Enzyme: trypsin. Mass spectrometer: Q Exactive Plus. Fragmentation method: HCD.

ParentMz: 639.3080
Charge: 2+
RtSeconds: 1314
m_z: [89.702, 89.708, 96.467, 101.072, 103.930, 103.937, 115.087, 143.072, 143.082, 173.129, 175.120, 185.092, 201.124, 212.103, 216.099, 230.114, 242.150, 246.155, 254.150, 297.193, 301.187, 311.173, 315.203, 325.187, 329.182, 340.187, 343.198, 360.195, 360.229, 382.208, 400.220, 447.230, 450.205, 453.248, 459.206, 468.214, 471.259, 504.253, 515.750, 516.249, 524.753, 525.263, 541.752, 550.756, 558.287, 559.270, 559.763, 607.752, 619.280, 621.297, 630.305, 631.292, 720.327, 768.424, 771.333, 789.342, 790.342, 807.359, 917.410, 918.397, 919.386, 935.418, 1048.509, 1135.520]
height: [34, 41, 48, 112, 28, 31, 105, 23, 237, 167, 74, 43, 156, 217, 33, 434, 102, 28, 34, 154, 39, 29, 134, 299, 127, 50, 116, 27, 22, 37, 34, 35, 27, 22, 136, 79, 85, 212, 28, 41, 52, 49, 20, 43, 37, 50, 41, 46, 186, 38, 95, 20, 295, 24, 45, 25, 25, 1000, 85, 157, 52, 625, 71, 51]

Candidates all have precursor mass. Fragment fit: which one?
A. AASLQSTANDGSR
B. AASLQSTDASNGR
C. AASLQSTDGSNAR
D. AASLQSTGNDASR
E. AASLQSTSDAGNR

AASLQSTDGSNAR, option C.

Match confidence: 99%
Ion assignments: 101.072 (imm. Q), 115.087 (a(2)), 143.082 (b(2)), 173.129 (internal-SL-CO), 175.120 (y(1)), 201.124 (internal-SL), 212.103 (b(3)-H2O), 216.099 (internal-QS), 230.114 (b(3)), 242.150 (internal-LQ), 246.155 (y(2)), 311.173 (internal-SLQ-H2O), 315.203 (a(4)), 325.187 (b(4)-H2O), 329.182 (internal-SLQ), 343.198 (b(4)), 360.195 (y(3)), 400.220 (internal-ASLQ), 447.230 (y(4)), 453.248 (b(5)-H2O), 459.206 (y(9)-H2O 2+), 468.214 (y(9) 2+), 471.259 (b(5)), 504.253 (y(5)), 515.750 (y(10)-H2O 2+), 516.249 (y(10)-NH3 2+), 524.753 (y(10) 2+), 558.287 (b(6)), 559.270 (y(11)-H2O 2+), 559.763 (y(11)-NH3 2+), 619.280 (y(6)), 630.305 (parent-H2O 2+), 720.327 (y(7)), 789.342 (y(8)-H2O), 790.342 (y(8)-NH3), 807.359 (y(8)), 917.410 (y(9)-H2O), 918.397 (y(9)-NH3), 935.418 (y(9)), 1048.509 (y(10)), 1135.520 (y(11))